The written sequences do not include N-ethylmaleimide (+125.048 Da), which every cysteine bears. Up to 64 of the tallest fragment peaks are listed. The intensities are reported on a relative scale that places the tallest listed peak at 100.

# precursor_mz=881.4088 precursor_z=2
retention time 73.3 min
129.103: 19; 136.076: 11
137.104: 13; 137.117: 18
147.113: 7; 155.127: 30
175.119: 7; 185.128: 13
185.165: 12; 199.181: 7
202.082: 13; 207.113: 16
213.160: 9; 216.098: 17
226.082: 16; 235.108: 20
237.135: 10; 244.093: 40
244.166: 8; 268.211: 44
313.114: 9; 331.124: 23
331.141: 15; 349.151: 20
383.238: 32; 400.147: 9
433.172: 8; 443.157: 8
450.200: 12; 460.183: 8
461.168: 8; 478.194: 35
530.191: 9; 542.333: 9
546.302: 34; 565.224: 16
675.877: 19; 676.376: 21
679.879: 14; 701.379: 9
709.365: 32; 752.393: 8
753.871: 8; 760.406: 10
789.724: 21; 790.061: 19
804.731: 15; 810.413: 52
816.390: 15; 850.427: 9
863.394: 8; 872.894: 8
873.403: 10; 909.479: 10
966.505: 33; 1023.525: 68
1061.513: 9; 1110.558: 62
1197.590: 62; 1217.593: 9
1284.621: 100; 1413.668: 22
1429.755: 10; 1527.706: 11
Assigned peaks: 136.08 (Imm-Y) | 137.12 (y1-H2O) | 155.13 (y1) | 202.08 (internal SN) | 207.11 (a2) | 216.10 (internal NE-CO) | 226.08 (internal NE-H2O) | 235.11 (b2) | 244.09 (internal NE) | 268.21 (y2) | 313.11 (internal SNE-H2O) | 331.12 (internal SNE) | 331.14 (b3-H2O) | 349.15 (b3) | 383.24 (y3) | 450.20 (a4) | 460.18 (b4-H2O) | 461.17 (b4-NH3) | 478.19 (b4) | 546.30 (y4) | 565.22 (b5) | 709.37 (y5) | 810.41 (y6) | 872.89 (p-NH3^2+) | 873.40 (p-NH3^2+ isotope) | 909.48 (y7) | 966.51 (y8) | 1023.53 (y9) | 1110.56 (y10) | 1197.59 (y11) | 1284.62 (y12) | 1413.67 (y13) | 1527.71 (y14)
Best candidate: FSNESSSGGVTYYDIK[+8.0142]
Conf.: high
Mods: a heavy SILAC label on K16; Elemental formula: C71[13C]6H112N16[15N]2O29; Precursor error: +2.6 ppm; Intensity explained: 72%; Bond coverage: 14 of 15; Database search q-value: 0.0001; Protein: SD03973p (Dmel\CG11807, Q7K490); Protein's organism: Drosophila melanogaster; Order not fixed by the main ion series: F1-S2

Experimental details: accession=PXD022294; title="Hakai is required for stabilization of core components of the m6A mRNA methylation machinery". Source species: Drosophila melanogaster. Proteolysis was carried out with trypsin. Mass spectrometer Q Exactive Plus, fragmentation HCD.